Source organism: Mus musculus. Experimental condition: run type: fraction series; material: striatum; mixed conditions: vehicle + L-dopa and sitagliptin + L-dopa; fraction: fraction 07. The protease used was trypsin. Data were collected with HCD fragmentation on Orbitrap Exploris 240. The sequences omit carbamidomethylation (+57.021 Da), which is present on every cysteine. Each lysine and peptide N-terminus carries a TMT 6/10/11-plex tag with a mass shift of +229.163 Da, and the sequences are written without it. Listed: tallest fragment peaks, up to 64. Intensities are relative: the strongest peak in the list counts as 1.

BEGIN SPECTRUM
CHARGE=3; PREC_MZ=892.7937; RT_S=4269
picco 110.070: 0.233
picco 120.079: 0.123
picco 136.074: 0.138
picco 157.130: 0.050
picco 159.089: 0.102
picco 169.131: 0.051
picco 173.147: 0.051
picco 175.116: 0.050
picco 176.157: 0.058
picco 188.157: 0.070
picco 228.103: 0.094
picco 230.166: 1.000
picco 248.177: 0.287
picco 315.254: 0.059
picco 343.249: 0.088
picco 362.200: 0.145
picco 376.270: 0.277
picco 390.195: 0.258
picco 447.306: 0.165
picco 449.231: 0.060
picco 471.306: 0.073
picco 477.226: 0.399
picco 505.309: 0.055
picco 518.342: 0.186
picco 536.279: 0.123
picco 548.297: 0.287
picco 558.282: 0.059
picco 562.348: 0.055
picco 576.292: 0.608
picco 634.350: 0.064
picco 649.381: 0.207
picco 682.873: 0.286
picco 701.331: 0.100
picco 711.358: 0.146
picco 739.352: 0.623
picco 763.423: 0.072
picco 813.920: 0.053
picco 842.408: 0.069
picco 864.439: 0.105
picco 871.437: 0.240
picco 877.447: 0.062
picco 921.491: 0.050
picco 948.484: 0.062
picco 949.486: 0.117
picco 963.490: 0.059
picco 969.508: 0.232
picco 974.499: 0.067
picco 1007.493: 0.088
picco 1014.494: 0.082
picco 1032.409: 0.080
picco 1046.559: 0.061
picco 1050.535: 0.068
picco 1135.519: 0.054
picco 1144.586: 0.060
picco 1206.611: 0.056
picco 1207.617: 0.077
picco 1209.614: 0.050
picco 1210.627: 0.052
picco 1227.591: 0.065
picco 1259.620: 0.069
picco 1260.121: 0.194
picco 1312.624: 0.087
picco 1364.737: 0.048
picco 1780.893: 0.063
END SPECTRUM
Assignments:
| m/z | ion |
|---|---|
| 120.079 | immonium F |
| 136.074 | immonium Y |
| 230.166 | whole tag |
| 362.200 | a1 |
| 376.270 | y1 |
| 390.195 | b1 |
| 447.306 | y2 |
| 449.231 | a2 |
| 477.226 | b2 |
| 518.342 | y3 |
| 548.297 | a3 |
| 558.282 | b3-H2O |
| 576.292 | b3 |
| 649.381 | y4 |
| 682.873 | y8^2 |
| 711.358 | a4 |
| 739.352 | b4 |
| 763.423 | y5 |
| 813.920 | y10^2 |
| 864.439 | y11^2 |
| 921.491 | a6 |
| 949.486 | b6 |
| 969.508 | y13^2 |
| 1007.493 | y7 |
| 1014.494 | b13^2 |
| 1050.535 | b7 |
| 1312.624 | b9 |
| 1364.737 | y8 |
Candidate peptides:
#1 CSVYPLTFDKN(+0.98)ENMAAK - highly likely
#2 CSVYPLTFDKNEN(+0.98)MAAK - less likely
The fragments leave the site open.
Modifications: deamidation on N11
Mass error: -11.8 ppm
Matched intensity: 66%
Cleavages seen: 13 of 16
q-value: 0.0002
Protein match: Guanine nucleotide-binding protein subunit beta-5 (Gnb5, P62881)
Taxon: Mus musculus
Observed mass: 2675.359 Da
Stretches of unproven order: P5-L6, F8-D9, N11-E12